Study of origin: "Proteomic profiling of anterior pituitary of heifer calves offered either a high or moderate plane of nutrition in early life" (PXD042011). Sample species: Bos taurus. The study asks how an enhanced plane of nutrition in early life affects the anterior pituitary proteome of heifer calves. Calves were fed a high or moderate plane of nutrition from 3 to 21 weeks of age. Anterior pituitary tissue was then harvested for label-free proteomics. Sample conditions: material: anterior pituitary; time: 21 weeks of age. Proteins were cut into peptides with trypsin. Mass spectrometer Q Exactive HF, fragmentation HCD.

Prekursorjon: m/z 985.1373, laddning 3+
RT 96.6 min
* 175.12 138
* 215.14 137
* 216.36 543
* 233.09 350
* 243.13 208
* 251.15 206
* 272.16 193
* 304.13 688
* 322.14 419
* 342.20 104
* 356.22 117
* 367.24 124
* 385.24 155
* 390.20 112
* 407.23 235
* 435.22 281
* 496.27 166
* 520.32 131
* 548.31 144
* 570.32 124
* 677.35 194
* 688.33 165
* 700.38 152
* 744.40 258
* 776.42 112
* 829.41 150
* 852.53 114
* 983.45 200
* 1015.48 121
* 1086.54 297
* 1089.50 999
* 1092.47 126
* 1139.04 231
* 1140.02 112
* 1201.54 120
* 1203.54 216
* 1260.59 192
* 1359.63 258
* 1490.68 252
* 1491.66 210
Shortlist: {"YSALLEVPDGFTAVMSADAWEERGPNK": 0.99}
Elemental formula: C131H197N33O43S | Precursor error: -2.1 ppm | Matched intensity: 69% | Bonds covered: 13 of 26 | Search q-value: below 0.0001 | Protein's organism: Bos taurus | Measured neutral mass: 2952.390 Da | Order not shown by the fragments: Y1-A3, P8-D9, G10-V14, S16-A17, E22-K27
Marked peaks:
- 215.14: internal LE-CO
- 233.09: b2-H2O
- 243.13: internal LE
- 272.16: internal SAL
- 304.13: b3-H2O
- 322.14: b3
- 342.20: internal LEV
- 356.22: internal LLE
- 385.24: internal SALL
- 435.22: b4
- 520.32: a5
- 548.31: b5
- 677.35: b6
- 700.38: y6
- 776.42: b7
- 829.41: y7
- 983.45: y18^2
- 1015.48: y8
- 1086.54: y9
- 1089.50: y20^2
- 1139.04: y21^2
- 1201.54: y10
- 1203.54: y22^2
- 1359.63: y12
- 1490.68: y13